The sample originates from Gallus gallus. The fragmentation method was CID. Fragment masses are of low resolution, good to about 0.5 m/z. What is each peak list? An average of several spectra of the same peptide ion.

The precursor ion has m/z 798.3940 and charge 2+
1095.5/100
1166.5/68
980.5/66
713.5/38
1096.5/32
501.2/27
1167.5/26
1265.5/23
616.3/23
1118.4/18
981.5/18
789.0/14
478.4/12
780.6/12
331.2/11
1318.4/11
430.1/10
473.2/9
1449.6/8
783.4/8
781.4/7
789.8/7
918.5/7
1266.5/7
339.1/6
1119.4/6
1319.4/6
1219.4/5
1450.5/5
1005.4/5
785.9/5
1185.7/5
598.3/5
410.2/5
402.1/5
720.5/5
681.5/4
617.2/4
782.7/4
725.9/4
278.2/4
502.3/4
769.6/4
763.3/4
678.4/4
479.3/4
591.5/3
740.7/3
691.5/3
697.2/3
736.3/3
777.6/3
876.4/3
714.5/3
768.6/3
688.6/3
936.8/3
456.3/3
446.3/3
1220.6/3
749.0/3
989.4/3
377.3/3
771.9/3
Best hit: GLC[Carbamidomethyl]VADPYEITVMK
Estimated confidence: very strong
Elemental formula: C70H114N16O22S2; Monoisotopic mass: 1594.7735 Da; Bond coverage: 10 of 13; Order not shown by the fragments: G1-C3, P7-Y8
Ions assigned:
1095.5/100 "y9"
1166.5/68 "y10"
980.5/66 "y8"
713.5/38 "y12^2 or b7"
1096.5/32 "y9 iso1"
501.2/27 "b5"
1167.5/26 "y10 iso1"
1265.5/23 "y11"
616.3/23 "b6"
1118.4/18 "b10"
981.5/18 "y8 iso1"
789.0/14 "precursor-18^2"
478.4/12 "y4"
780.6/12 "?"
331.2/11 "b3"
1318.4/11 "b12"
430.1/10 "b4"
473.2/9 "a5"
1449.6/8 "b13"
783.4/8 "?"
781.4/7 "?"
789.8/7 "?"
918.5/7 "?"
1266.5/7 "y11 iso1"
339.1/6 "?"
1119.4/6 "b10 iso1"
1319.4/6 "b12 iso1"
1219.4/5 "b11"
1450.5/5 "b13 iso1"
1005.4/5 "b9"
785.9/5 "?"
1185.7/5 "?"
598.3/5 "b6-18"
410.2/5 "?"
402.1/5 "a4"
720.5/5 "y6"
681.5/4 "?"
617.2/4 "b6 iso1"
782.7/4 "?"
725.9/4 "?"
278.2/4 "y2"
502.3/4 "b5 iso1"
769.6/4 "?"
763.3/4 "?"
678.4/4 "?"
479.3/4 "y4 iso1"
591.5/3 "y5"
740.7/3 "?"
691.5/3 "?"
697.2/3 "?"
736.3/3 "?"
777.6/3 "?"
876.4/3 "b8"
714.5/3 "?"
768.6/3 "?"
688.6/3 "?"
936.8/3 "?"
456.3/3 "?"
446.3/3 "?"
1220.6/3 "b11 iso1"
749.0/3 "?"
989.4/3 "?"
377.3/3 "y3"
771.9/3 "?"